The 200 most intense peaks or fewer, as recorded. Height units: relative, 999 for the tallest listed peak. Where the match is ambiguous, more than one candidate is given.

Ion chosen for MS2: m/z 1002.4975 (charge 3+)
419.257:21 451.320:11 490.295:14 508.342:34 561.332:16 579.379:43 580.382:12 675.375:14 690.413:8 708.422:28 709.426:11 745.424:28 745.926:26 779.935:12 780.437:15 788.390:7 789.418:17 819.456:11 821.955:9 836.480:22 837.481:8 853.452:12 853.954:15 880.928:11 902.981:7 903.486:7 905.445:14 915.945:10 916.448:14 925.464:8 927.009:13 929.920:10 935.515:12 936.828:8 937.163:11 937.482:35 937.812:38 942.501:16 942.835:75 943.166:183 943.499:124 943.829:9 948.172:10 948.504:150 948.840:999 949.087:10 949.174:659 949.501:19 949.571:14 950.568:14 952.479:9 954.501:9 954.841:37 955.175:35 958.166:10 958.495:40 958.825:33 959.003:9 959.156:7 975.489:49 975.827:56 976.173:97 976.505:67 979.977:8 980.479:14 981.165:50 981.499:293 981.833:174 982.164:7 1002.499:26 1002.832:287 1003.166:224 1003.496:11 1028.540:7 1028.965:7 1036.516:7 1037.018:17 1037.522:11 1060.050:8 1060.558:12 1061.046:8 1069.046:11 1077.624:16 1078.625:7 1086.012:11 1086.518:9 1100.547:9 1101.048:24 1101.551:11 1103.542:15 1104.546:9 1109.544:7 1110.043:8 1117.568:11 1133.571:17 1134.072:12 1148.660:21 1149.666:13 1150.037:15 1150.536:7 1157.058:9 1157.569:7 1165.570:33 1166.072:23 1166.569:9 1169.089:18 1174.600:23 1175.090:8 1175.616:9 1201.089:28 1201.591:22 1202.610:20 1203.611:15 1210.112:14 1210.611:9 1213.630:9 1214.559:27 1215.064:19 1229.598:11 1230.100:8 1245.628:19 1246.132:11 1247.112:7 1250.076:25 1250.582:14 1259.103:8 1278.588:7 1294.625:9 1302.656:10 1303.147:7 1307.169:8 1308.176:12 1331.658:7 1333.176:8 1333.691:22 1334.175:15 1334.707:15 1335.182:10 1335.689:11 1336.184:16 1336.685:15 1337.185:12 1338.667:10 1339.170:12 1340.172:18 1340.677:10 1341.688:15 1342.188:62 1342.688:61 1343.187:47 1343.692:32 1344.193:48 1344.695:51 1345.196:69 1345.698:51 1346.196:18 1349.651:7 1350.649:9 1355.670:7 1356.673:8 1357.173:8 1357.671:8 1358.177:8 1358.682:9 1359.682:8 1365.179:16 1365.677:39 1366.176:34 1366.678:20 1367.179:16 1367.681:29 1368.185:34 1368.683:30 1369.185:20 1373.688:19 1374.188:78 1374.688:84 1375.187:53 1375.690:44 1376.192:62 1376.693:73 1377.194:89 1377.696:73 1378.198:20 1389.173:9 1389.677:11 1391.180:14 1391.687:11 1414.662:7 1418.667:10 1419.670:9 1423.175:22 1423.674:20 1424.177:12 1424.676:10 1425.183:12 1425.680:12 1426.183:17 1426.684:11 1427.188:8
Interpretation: (tmtpro)-NAANNGEQVM(ox)S(ph)RGQAQLQEAGK(tmtpro) (confidence 0.99)
Modifications: a TMTpro tag on the N-terminus, oxidation on M10, phosphorylation on S11 and a TMTpro tag on K22 | Elemental formula: C107[13C]14H204N35[15N]4O45PS | Calculated mass: 3004.4683 Da | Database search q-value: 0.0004 | Protein match: Knob-associated histidine-rich protein (PF3D7_0202000, Q9TY99) | Observed mass: 3004.471 Da | Order taken from the database: G6-E7, R12-Q14
Fragment ions: 451.320 = y1, 508.342 = y2, 579.379 = y3, 708.422 = y4, 836.480 = y5, 949.571 = y6, 1077.624 = y7, 1148.660 = y8, 745.424 = y11²⁺, 419.257 = b1, 490.295 = b2, 561.332 = b3, 675.375 = b4, 789.418 = b5, 975.489 = b7, 1103.542 = b8, 1202.610 = b9, 1349.651 = b10, 1028.965 = b16²⁺, 690.413 = y4-H2O, 819.456 = y5-NH3, 779.935 = y12-H3PO4²⁺, 853.452 = y13-H3PO4²⁺, 902.981 = y14-H3PO4²⁺, 1060.050 = y17-H3PO4²⁺, 1157.058 = y18-H2O²⁺, 1214.559 = y19-NH3²⁺, 1250.076 = y20-NH3²⁺, 1418.667 = b11-H3PO4, 915.945 = b15-H3PO4²⁺, 979.977 = b16-H3PO4²⁺, 1036.516 = b17-H3PO4²⁺, 1100.547 = b18-H3PO4²⁺, 981.165 = prec-CH4SO³⁺, 1002.499 = prec³⁺, 580.382 = y3 iso1, 709.426 = y4 iso1, 745.926 = y11²⁺ iso1, 780.437 = y12-H3PO4²⁺ iso1, 837.481 = y5 iso1, 853.954 = y13-H3PO4²⁺ iso1, 903.486 = y14-H3PO4²⁺ iso1, 916.448 = b15-H3PO4²⁺ iso1, 950.568 = y6 iso1, 980.479 = b16-H3PO4²⁺ iso1, 1060.558 = y17-H3PO4²⁺ iso1, 1078.625 = y7 iso1, 1101.048 = b18-H3PO4²⁺ iso1, 1101.551 = b18-H3PO4²⁺ iso2, 1104.546 = b8 iso1, 1149.666 = y8 iso1, 1157.569 = y18-H2O²⁺ iso1, 1203.611 = b9 iso1, 1215.064 = y19-NH3²⁺ iso1, 1250.582 = y20-NH3²⁺ iso1, 1350.649 = b10 iso1, 1419.670 = b11-H3PO4 iso1

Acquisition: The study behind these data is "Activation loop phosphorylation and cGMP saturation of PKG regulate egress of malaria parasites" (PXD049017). The sample material stems from Plasmodium falciparum 3D7. Recorded for this sample: strain: 3D7; material: schizonts; treatment: compound 2 for 2 h then washout for 15 min; extract: phosphopeptides (SMOAC TiO2 and Fe-NTA), high pH reversed-phase fraction; tmt mix: PKG-GFP control, pkg T695A and pkg T695E lines (rapamycin treated), 3 biological x 2 technical replicates; fraction: 4. Proteins were proteolysed with trypsin. Acquisition: CID on Orbitrap Eclipse.